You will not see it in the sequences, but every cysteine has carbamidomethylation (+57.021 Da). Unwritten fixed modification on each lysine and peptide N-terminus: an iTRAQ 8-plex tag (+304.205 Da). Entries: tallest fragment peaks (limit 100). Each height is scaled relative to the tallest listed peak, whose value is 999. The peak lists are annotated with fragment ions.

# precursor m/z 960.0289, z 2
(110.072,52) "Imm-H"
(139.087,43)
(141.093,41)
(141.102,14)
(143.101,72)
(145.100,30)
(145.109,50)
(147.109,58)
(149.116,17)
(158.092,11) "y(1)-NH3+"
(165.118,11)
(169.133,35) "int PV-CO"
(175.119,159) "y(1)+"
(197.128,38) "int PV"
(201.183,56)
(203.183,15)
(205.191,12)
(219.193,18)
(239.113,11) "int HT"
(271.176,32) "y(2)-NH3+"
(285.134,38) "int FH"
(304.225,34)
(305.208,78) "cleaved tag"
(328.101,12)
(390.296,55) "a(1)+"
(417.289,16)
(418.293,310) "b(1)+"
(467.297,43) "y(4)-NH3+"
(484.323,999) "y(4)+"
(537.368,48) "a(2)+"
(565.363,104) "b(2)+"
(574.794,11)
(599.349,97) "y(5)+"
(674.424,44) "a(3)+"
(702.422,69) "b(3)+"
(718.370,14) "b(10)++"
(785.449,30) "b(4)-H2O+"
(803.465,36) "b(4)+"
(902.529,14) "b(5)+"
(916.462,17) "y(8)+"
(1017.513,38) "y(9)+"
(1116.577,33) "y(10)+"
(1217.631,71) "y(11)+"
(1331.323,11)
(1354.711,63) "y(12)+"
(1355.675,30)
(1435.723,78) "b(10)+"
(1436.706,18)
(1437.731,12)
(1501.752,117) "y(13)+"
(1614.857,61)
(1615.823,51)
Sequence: IFHTVTTTDDPVIR, probability 99%
Mods: only the fixed ones | Formula: C79[13C]7H139N22[15N]O26 | Calculated mass: 1918.0467 Da | Precursor mass error: -1.8 ppm | Matched intensity: 80% | Bonds covered: 9 of 13 | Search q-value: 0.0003 | Measured neutral mass: 1918.043 Da

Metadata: Enzymatic digestion was performed using trypsin. Instrument used: Q Exactive.